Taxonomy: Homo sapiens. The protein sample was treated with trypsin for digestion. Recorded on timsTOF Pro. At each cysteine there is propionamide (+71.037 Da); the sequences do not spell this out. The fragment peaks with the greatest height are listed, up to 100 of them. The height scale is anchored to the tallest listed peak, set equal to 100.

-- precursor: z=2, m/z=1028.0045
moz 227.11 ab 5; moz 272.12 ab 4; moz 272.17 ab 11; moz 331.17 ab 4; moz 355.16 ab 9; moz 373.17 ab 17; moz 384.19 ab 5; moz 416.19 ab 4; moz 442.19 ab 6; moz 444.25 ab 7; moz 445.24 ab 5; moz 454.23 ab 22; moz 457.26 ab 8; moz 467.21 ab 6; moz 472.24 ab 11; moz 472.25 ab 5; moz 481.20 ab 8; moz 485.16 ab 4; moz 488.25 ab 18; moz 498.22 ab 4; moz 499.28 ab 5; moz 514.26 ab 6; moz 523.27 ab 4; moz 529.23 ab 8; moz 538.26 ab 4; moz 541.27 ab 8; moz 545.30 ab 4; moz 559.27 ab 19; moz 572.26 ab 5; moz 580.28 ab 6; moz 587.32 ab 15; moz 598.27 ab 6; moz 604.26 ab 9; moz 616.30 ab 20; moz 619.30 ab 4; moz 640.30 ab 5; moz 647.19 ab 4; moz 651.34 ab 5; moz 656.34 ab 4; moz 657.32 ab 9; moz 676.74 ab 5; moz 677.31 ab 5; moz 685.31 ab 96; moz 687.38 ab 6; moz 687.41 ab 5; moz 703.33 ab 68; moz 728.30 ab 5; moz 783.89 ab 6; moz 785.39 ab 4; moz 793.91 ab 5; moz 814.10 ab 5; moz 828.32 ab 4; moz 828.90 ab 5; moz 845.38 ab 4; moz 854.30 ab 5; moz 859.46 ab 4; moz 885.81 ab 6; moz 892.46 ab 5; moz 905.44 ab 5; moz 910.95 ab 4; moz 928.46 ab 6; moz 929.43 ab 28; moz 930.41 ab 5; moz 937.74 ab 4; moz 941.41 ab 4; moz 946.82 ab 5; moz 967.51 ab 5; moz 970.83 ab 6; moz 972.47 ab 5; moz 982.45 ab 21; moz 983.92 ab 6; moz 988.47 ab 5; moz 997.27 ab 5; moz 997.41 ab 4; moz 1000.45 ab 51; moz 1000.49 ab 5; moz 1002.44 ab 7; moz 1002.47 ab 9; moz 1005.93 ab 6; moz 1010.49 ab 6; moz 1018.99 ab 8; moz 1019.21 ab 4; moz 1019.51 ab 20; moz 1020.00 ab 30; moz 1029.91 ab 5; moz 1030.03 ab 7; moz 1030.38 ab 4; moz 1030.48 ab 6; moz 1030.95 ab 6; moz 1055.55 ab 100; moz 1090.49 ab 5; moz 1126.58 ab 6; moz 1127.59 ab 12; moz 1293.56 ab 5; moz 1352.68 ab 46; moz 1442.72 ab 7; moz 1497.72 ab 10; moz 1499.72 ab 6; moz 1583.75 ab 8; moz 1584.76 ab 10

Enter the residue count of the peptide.
Number of residues: 21.

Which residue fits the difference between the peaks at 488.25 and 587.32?
The two peaks differ by 99.07; this matches valine (V), residue mass 99.07.

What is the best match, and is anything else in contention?
AEATVSGSPEAPGTNVVSEPR
Assignment confidence: near certain, 99%
Alternative assignments: none found

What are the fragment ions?
b3 = 272.12, y2 = 272.17, b4-H2O = 355.16, b4 = 373.17, y3-NH3 = 384.19, a5 = 444.25, b5-H2O = 454.23, b5 = 472.24, y4 = 488.25, b6-H2O = 541.27, b6 = 559.27, y5 = 587.32, b7-H2O = 598.27, b7 = 616.30, b8-H2O = 685.31, b8 = 703.33, y16-NH3^2 = 783.89, y18^2 = 892.46, b10 = 929.43, a11 = 972.47, b11-H2O = 982.45, b11 = 1000.45, prec-H2O^2 = 1018.99, prec-NH3^2 = 1019.51, y10 = 1055.55, y11 = 1126.58, y13 = 1352.68, y16 = 1583.75, y16 13C = 1584.76